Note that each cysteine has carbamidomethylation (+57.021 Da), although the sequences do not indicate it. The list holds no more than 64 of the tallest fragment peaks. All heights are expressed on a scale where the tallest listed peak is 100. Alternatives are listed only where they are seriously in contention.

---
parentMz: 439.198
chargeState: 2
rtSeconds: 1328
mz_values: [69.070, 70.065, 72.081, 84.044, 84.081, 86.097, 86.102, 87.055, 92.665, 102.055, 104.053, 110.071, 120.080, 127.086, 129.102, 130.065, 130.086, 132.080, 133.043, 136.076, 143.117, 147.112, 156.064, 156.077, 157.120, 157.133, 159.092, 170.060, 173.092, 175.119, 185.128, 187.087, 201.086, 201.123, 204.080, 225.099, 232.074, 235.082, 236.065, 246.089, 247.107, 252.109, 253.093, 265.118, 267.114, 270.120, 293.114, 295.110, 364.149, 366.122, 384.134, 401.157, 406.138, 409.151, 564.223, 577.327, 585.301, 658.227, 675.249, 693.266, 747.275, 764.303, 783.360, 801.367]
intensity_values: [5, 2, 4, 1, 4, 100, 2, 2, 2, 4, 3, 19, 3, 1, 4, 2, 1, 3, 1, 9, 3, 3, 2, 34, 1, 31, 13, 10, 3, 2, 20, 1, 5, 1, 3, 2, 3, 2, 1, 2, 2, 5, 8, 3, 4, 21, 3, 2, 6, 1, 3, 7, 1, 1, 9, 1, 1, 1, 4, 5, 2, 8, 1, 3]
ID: IAEYMNH
P(correct): 99%
Could also be: none
PTMs: none
Theoretical neutral mass: 876.3800 Da
Explained intensity: 77%
Backbone bonds with an ion: 6 of 6
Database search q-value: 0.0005
Observed mass: 876.381 Da
Order taken from the database: none
Labelled peaks:
86.097: Imm-L/I
156.077: y1
157.133: a2
270.120: y2
185.128: b2
110.071: Imm-H
564.223: y4
136.076: Imm-Y
764.303: y6
253.093: y2-NH3
401.157: y3
364.149: int AEY
252.109: y2-H2O
201.086: int AE
693.266: y5
102.055: Imm-E
267.114: int YM-CO
675.249: y5-H2O
104.053: Imm-M
173.092: int AE-CO
293.114: int EY
384.134: y3-NH3
265.118: int EY-CO
747.275: y6-NH3
246.089: int MN
295.110: int YM
87.055: Imm-N
84.044: Imm-E-H2O
409.151: int YMN

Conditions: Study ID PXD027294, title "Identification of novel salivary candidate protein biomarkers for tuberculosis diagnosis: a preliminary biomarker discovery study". The biological material was derived from Homo sapiens. Conditions of this sample: material: saliva. The sample was digested using trypsin. Instrument: Q Exactive; fragmentation: HCD.